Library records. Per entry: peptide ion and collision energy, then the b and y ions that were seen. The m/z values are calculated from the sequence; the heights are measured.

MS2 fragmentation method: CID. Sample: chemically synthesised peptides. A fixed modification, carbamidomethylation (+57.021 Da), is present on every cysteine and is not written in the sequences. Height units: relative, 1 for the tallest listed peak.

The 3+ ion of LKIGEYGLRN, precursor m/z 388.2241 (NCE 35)
133.061	0.04 = y1
201.627	0.08 = y3^2+
230.137	0.18 = y4^2+
242.186	0.26 = b2
271.171	0.07 = b5^2+
289.162	0.28 = y2
311.669	0.46 = y5^2+
352.703	0.41 = b6^2+
355.270	0.03 = b3
376.190	0.05 = y6^2+
381.213	0.18 = b7^2+
402.246	0.30 = y3
404.701	0.02 = y7^2+
412.292	0.02 = b4
437.755	0.07 = b8^2+
459.267	1.00 = y4
461.243	0.94 = y8^2+
515.806	0.27 = b9^2+
525.291	0.80 = y9^2+
541.334	0.18 = b5
622.331	0.13 = y5
704.398	0.09 = b6
751.373	0.01 = y6
761.419	0.03 = b7
808.395	0.02 = y7

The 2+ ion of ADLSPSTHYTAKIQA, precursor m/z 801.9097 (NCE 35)
300.155	0.05 = b3
331.198	0.17 = y3
387.187	0.04 = b4
405.193	0.03 = b8^2+
459.293	0.13 = y4
466.253	0.02 = y8^2+
484.240	0.01 = b5
486.725	0.03 = b9^2+
530.330	0.07 = y5
560.293	0.03 = y10^2+
571.272	0.04 = b6
608.820	0.72 = y11^2+
631.377	0.11 = y6
636.815	0.08 = b12^2+
652.336	0.40 = y12^2+
672.320	0.13 = b7
693.357	0.41 = b13^2+
708.878	1.00 = y13^2+
757.386	0.85 = b14^2+
766.391	0.27 = y14^2+
794.441	0.06 = y7
931.500	0.15 = y8
972.442	0.17 = b9
1032.547	0.07 = y9
1073.490	0.12 = b10
1119.579	0.02 = y10
1144.527	0.32 = b11
1216.632	0.36 = y11
1272.622	0.18 = b12
1303.664	0.04 = y12
1385.706	0.06 = b13

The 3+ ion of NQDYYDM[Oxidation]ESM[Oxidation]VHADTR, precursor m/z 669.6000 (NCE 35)
243.109	0.06 = b2
276.167	0.15 = y2
349.683	0.01 = y6^2+
358.136	0.06 = b3
423.200	0.02 = y7^2+
462.231	0.02 = y4
466.716	0.04 = y8^2+
521.199	0.05 = b4
531.238	0.04 = y9^2+
599.290	0.02 = y5
604.755	0.15 = y10^2+
662.269	0.10 = y11^2+
684.262	0.01 = b5
743.800	0.37 = y12^2+
799.289	0.02 = b6
808.803	0.02 = b13^2+
825.332	0.28 = y13^2+
866.317	0.33 = b14^2+
882.846	1.00 = y14^2+
916.841	0.01 = b15^2+
1075.367	0.01 = b8

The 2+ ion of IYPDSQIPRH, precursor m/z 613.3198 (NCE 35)
277.155	0.04 = b2
369.206	0.02 = y6^2+
409.231	0.11 = y3
475.246	1.00 = y8^2+
522.315	0.03 = y4
556.778	0.07 = y9^2+
704.325	0.01 = b6
737.405	0.03 = y6
817.409	0.05 = b7
852.432	0.01 = y7
949.485	0.21 = y8
1070.563	0.02 = b9

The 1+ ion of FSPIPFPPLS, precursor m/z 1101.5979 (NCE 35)
316.187	0.01 = y3
413.239	1.00 = y4
542.297	0.02 = b5
657.361	0.72 = y6
689.366	0.08 = b6
786.419	0.04 = b7
867.497	0.33 = y8
954.529	0.01 = y9
996.555	0.21 = b9

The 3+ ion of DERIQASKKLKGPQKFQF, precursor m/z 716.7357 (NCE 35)
294.145	0.03 = y2
441.213	0.03 = y3
490.272	0.07 = y8^2+
514.262	0.03 = b4
528.793	0.34 = b9^2+
546.814	0.07 = y9^2+
569.308	0.14 = y4
585.336	0.48 = b10^2+
610.861	0.10 = y10^2+
642.321	0.14 = b5
649.383	0.90 = b11^2+
677.894	0.10 = b12^2+
697.367	0.31 = y5
790.449	0.24 = b14^2+
794.420	0.17 = y6
800.390	0.14 = b7
851.441	0.59 = y7
854.497	0.65 = b15^2+
874.515	0.07 = y15^2+
928.485	1.00 = b8
979.536	0.21 = y8
1056.580	0.10 = b9
1092.620	0.14 = y9
1169.664	0.03 = b10

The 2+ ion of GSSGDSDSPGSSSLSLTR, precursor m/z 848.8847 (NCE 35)
276.167	0.03 = y2
389.251	0.04 = y3
404.141	0.04 = b5
476.283	0.17 = y4
491.173	0.03 = b6
502.772	0.01 = y10^2+
589.367	0.10 = y5
603.802	0.01 = y12^2+
606.200	0.10 = b7
647.318	0.01 = y13^2+
676.399	0.17 = y6
693.232	0.24 = b8
733.342	0.06 = y15^2+
763.431	0.12 = y7
776.858	0.17 = y16^2+
790.285	0.03 = b9
820.374	0.02 = y17^2+
907.484	0.05 = y9
934.338	0.05 = b11
1004.537	1.00 = y10
1021.370	0.03 = b12
1091.569	0.31 = y11
1108.402	0.02 = b13
1206.596	0.09 = y12
1221.487	0.07 = b14
1293.628	0.11 = y13
1308.519	0.03 = b15
1421.603	0.03 = b16
1522.650	0.02 = b17

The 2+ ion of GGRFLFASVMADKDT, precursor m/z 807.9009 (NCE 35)
363.187	0.04 = y3
418.220	0.01 = b4
478.214	0.04 = y4
531.304	0.06 = b5
549.251	0.04 = y5
678.372	0.07 = b6
680.292	0.07 = y6
690.858	0.02 = b13^2+
748.372	1.00 = b14^2+
749.409	0.12 = b7
750.879	0.05 = y13^2+
779.360	0.03 = y7
836.441	0.06 = b8
866.392	0.04 = y8
935.510	0.20 = b9
937.430	0.04 = y9
1066.550	0.21 = b10
1084.498	0.03 = y10
1137.587	0.19 = b11
1252.614	0.26 = b12
1380.709	0.01 = b13